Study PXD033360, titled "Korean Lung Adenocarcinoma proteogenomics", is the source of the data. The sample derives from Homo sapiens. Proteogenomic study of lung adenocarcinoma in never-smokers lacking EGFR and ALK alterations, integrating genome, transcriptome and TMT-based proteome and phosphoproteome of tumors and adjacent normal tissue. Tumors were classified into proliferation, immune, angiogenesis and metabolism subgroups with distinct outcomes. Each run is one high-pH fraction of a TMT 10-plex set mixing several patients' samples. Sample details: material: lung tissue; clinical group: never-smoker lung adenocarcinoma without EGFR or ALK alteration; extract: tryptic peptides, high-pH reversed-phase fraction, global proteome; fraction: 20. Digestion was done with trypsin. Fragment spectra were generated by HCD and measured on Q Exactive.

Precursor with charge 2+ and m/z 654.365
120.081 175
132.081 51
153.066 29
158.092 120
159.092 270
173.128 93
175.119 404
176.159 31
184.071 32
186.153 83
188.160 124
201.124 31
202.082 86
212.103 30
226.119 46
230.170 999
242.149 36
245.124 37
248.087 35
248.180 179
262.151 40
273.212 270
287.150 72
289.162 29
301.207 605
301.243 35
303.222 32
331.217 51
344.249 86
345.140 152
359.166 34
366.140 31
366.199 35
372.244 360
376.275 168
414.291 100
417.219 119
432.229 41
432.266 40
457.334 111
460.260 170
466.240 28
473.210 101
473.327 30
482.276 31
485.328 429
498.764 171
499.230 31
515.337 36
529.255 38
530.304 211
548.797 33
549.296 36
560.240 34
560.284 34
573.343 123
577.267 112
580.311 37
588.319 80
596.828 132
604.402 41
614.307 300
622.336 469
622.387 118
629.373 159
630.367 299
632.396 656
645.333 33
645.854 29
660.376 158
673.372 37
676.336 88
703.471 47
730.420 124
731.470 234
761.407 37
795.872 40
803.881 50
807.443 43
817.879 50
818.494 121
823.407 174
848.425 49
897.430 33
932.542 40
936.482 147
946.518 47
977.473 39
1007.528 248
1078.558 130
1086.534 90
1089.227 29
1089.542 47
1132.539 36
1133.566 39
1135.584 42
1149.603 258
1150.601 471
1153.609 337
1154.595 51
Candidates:
  [TMT6plex]-AALFVSNNSR (99%)
Mods: a TMT 6/10/11-plex tag on the N-terminus; Formula: C54[13C]4H95N16[15N]O17; Calculated mass: 1306.7196 Da; Share of listed intensity explained: 45%; Bond coverage: 9 of 9; Organism: Homo sapiens; Order not fixed by the main ion series: none
Fragment annotation:
Imm-F	120.08
y1-17	158.09
y1	175.12
tag ion	230.17
y2-17	245.12
y2	262.15
a1	273.21
b1	301.21
a2	344.25
y3-17	359.17
b2	372.24
a3	457.33
y4-17	473.21
b3	485.33
y5-17	560.24
y5	577.27
a4	604.40
b4	632.40
parent-17^2	645.85
y6	676.34
a5	703.47
b5	731.47
b6	818.49
y7	823.41
b7	932.54
y8	936.48
y9	1007.53